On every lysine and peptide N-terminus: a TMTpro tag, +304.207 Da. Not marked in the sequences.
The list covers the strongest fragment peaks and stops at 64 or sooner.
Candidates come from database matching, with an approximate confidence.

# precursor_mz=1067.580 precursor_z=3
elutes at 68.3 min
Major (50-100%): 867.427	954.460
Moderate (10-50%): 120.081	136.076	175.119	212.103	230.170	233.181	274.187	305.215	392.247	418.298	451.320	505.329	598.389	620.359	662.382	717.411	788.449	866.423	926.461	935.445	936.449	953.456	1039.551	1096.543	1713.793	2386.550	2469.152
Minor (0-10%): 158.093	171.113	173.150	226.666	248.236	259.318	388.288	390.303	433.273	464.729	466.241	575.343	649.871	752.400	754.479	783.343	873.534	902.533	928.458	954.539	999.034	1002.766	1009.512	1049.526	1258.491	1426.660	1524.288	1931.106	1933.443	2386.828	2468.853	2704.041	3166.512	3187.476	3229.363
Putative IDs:
1. LSPDAIPGKWTSQDSLLGMEFSGR (confidence 90%)
PTMs: only the fixed ones
Elemental formula: C130[13C]14H228N32[15N]4O43S
Theoretical neutral mass: 3199.6833 Da
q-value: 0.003
Measured neutral mass: 3199.718 Da
Marked peaks: 120.081 is F immonium | 158.093 is y(1)-NH3 | 175.119 is y(1) | 305.215 is whole tag | 390.303 is a(1) | 418.298 is b(1) | 466.241 is y(4) | 505.329 is b(2) | 717.411 is b(4) | 783.343 is y(7) | 788.449 is b(5) | 1009.512 is y(9) | 1096.543 is y(10) | 1426.660 is y(13) | 1713.793 is y(15)

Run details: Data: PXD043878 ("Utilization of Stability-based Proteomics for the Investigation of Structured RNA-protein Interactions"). The sample analysed here came from Homo sapiens. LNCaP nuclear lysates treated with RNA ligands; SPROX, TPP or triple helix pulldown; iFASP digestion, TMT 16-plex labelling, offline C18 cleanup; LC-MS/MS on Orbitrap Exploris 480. The peptides come from proteins digested with trypsin. Spectra were acquired by HCD fragmentation; the instrument was Orbitrap Exploris 480.